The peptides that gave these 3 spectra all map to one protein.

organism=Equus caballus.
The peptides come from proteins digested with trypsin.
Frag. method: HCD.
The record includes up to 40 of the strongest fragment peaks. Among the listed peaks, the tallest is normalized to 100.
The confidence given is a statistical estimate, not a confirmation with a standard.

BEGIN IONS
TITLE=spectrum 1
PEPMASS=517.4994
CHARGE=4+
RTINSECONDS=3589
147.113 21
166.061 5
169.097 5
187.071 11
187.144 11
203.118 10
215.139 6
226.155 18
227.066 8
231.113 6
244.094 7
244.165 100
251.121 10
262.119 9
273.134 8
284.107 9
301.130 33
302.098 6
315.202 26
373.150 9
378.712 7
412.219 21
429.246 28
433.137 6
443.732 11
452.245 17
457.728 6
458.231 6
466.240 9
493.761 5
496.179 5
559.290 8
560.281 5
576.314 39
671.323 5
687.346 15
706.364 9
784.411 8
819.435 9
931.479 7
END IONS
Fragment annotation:
ion	m/z
y(1)	147.113
internal AP	169.097
internal GE	187.071
y(2)-H2O	226.155
internal DQ	244.094
y(2)	244.165
internal FN	262.119
a(2)	273.134
b(2)	301.130
internal GED	302.098
y(3)	315.202
y(4)-NH3	412.219
y(4)	429.246
internal MGED	433.137
b(7)-NH3 2+	457.728
b(7)-NH3 2+ 13C	458.231
b(7) 2+	466.240
y(5)-NH3	559.290
y(5)	576.314
b(5)	671.323
y(6)-NH3	687.346
b(6)	784.411
b(7)	931.479
Putative peptide: YHKQNLFMGEDQFNAPK (near certain, 99%)

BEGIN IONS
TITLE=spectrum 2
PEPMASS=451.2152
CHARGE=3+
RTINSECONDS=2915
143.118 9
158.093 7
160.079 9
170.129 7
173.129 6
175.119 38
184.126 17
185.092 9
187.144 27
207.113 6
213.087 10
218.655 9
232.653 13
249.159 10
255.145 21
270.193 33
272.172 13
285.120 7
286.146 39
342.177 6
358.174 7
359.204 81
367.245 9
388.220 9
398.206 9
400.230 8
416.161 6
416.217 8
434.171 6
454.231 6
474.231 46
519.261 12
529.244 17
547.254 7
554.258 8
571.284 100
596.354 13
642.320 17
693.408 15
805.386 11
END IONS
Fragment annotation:
ion	m/z
y(1)-NH3	158.093
y(1)	175.119
internal SP	185.092
internal PD	213.087
y(2)-NH3	255.145
y(2)	272.172
y(5) 2+	286.146
y(3)-NH3	342.177
y(3)	359.204
b(5)-H2O	416.161
b(5)	434.171
y(4)	474.231
a(6)	519.261
b(6)-H2O	529.244
b(6)	547.254
y(5)-NH3	554.258
y(5)	571.284
y(6)	642.320
y(7)	805.386
Putative peptide: MTGSGIYAPDSPR (near certain, 99%)

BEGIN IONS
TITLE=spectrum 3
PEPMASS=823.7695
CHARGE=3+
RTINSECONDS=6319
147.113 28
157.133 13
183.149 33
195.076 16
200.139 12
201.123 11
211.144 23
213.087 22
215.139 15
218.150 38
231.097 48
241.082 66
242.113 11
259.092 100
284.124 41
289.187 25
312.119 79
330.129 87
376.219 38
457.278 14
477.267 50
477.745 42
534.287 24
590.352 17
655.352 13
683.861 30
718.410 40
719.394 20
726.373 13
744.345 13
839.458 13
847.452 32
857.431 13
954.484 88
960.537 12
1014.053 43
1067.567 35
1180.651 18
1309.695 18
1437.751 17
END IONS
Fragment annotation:
ion	m/z
y(1)	147.113
internal LP-CO	183.149
y(2)-H2O	200.139
y(2)-NH3	201.123
internal LP	211.144
internal IT	215.139
y(2)	218.150
a(2)	231.097
b(2)-H2O	241.082
b(2)	259.092
y(3)	289.187
b(3)-H2O	312.119
b(3)	330.129
y(4)	376.219
y(5)	477.267
y(6)	590.352
y(8)	718.410
internal PLMNRN	726.373
y(9)	847.452
y(10)	960.537
y(19) 2+	1014.053
Putative peptide: EEALPLMNRNLDLLEGAITSAAK (near certain, 99%)

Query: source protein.
Pantetheinase (VNN1, F6Z129).

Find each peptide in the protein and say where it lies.
EEALPLMNRNLDLLEGAITSAAK (48-70), YHKQNLFMGEDQFNAPK (177-193), MTGSGIYAPDSPR (275-287).

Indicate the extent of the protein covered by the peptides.
Sequence coverage is 10% (53 of 516 residues).